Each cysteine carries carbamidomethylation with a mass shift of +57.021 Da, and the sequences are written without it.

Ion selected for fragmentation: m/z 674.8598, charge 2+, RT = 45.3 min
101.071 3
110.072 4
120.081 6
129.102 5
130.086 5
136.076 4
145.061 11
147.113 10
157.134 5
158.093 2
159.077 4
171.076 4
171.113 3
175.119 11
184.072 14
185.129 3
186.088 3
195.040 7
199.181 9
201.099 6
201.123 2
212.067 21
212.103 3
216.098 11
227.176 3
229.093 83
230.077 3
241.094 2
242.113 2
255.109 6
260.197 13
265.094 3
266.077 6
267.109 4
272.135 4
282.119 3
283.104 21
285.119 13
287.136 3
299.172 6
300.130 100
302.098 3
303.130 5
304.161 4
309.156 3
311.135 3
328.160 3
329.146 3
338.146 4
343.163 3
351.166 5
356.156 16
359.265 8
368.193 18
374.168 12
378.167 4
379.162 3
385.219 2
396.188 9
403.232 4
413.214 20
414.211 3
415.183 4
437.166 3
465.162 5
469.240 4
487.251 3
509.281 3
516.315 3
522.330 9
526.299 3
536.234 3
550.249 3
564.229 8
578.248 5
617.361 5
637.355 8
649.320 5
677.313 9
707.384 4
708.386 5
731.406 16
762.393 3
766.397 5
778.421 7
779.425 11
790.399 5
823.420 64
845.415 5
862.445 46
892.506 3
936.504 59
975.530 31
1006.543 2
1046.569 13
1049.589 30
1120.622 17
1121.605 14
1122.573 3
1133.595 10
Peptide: NNALLGEDYVLK [99%]
Modifications: none
Elemental formula: C60H97N15O20
Error: +1.2 ppm
Matched intensity: 56%
Backbone bonds with an ion: 10 of 11
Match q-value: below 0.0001
Source protein: Cyclase family protein (GPY51_08490, A0A6L9JJA6)
Residues: 190-201
Taxon: Photorhabdus laumondii
Observed mass: 1347.705 Da
Order not shown by the fragments: none
Ions assigned:
ion	m/z
y1-H2O	129.102
y1-NH3	130.086
Y immonium	136.076
y1	147.113
int. AL-CO	157.134
int. NA-CO	158.093
int. LG	171.113
int. AL	185.129
int. NA	186.088
int. LL-CO	199.181
a2	201.099
b2-NH3	212.067
int. LL	227.176
b2	229.093
y2	260.197
a3	272.135
b3-H2O	282.119
b3-NH3	283.104
int. NAL	299.172
b3	300.130
int. GED	302.098
y3	359.265
int. DYV	378.167
a4	385.219
b4-NH3	396.188
b4	413.214
b4 isotope	414.211
int. LGED	415.183
int. GEDY	465.162
y4	522.330
b5	526.299
y5	637.355
y6	766.397
y7	823.420
y8	936.504
y9	1049.589
y10	1120.622
Probably co-isolated: SGASAIMNTLVER (2+, m/z 674.85): b2 145.061, y1 175.119, b3 216.098, b4 303.130, y2 304.161, b5 374.168, y3 403.232, b6 487.251, y4 516.315, y5 617.361, y6 731.406, y7 862.445, y8 975.530, y9 1046.569, y10 1133.595

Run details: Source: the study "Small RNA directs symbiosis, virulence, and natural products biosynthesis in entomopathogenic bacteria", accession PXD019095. Material from Photorhabdus laumondii was analysed. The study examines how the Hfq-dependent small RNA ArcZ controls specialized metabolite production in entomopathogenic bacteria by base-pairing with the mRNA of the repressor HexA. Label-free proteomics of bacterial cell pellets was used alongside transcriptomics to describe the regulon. The protein sample was treated with trypsin for digestion. Mass spectrometer used: Q Exactive.